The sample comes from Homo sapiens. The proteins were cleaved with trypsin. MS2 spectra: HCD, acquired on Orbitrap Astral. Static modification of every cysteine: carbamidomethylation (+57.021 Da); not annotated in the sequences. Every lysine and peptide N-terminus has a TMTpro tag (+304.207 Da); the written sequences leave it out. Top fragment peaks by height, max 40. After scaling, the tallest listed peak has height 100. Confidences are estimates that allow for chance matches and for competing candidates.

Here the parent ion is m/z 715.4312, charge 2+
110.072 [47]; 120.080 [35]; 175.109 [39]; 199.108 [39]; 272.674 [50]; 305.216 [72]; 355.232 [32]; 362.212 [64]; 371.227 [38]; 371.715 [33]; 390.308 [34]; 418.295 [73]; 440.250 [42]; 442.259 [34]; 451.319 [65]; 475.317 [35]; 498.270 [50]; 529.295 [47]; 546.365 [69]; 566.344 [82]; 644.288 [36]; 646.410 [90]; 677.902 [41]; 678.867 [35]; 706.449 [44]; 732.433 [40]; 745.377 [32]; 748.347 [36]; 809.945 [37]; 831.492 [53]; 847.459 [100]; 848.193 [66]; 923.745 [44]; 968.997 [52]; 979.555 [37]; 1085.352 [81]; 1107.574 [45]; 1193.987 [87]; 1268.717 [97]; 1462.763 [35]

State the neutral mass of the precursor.
1428.848 Da, where the mass equals 2 times (m/z − 1.00728).

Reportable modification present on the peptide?
No, none to report.

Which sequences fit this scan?
1) ILDAFDK: 0.90

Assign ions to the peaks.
{"120.080": "Imm-F", "305.216": "cleaved tag", "390.308": "a1", "418.295": "b1", "451.319": "y1", "498.270": "y6-NH3^2", "566.344": "y2", "646.410": "b3", "979.555": "b6"}

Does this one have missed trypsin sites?
No, none.

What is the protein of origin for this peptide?
Prosaposin (PSAP, P07602), residues 338 to 344.

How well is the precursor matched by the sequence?
Referenced to the computed m/z of 715.4310, the error is +0.3 ppm.

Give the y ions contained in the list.
y1 and y2.